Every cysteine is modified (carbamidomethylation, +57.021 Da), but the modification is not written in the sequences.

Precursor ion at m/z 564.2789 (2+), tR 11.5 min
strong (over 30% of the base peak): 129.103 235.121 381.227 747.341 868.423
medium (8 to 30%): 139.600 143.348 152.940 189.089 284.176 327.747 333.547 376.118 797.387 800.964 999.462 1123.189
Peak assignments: 129.103: y1-18 | 235.121: int. PH | 284.176: y2 | 381.227: y3 | 747.341: b7 | 797.387: y7 | 868.423: y8 | 999.462: y9
Candidate: KMAAETDPHK 99%
Mods: none; Molecular formula: C47H78N14O16S; Monoisotopic mass: 1126.5441 Da; Precursor error: -0.7 ppm; Explained intensity: 74%; Cleavages seen: 5 of 9; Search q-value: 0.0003; Precursor neutral mass: 1126.543 Da; Order not shown by the fragments: A4-D7, H9-K10

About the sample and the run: Digest: trypsin. Tandem mass spectra were obtained on Orbitrap Exploris 480 by means of HCD fragmentation.